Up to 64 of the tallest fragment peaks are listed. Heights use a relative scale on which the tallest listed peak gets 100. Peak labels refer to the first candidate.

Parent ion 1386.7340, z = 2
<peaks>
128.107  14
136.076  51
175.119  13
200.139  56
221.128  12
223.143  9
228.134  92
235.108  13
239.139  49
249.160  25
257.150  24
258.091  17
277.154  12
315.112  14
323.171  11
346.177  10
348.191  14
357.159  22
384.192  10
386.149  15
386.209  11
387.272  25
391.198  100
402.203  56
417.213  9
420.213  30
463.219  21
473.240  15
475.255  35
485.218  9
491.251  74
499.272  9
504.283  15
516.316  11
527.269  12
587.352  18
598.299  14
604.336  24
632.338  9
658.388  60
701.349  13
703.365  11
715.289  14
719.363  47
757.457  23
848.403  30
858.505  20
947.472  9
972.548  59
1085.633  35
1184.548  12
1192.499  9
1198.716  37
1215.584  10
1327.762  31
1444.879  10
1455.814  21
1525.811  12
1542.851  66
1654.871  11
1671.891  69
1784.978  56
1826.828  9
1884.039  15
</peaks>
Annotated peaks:
136.076: immonium Y
175.119: y1
200.139: a2
228.134: b2
249.160: internal IY-28
258.091: internal PC[Carbamidomethyl]
277.154: internal IY
315.112: internal GPC[Carbamidomethyl]
348.191: internal YIA
357.159: internal PC[Carbamidomethyl]V
386.149: internal AGPC[Carbamidomethyl]
387.272: y3
391.198: b3
504.283: b4
516.316: y4
587.352: y5
632.338: b6
658.388: y6
757.457: y7
858.505: y8
972.548: y9
1085.633: y10
1198.716: y11
1327.762: y12
1455.814: y13
1525.811: y14-17
1542.851: y14
1654.871: y15-17
1671.891: y15
1784.978: y16
1884.039: y17
Suggested sequence: NIYIAGPC[Carbamidomethyl]VIESQELLNTVAAELVR - 99%
Monoisotopic mass: 2771.4528 Da; Matched intensity: 61%; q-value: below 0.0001; Order not fixed by the main ion series: N1-I2, A5-G6, P7-C8, L23-V24

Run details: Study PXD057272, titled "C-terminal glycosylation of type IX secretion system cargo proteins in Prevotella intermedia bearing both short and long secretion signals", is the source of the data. The sample material stems from Prevotella intermedia ATCC 25611 = DSM 20706. Conditions of this sample: strain: ATCC 25611; medium: brain-heart infusion and tryptic soy broth with hemin, vitamin K and cysteine; time: 24 h growth. Peptides were produced with trypsin as the protease. Data were collected on Orbitrap Fusion Lumos.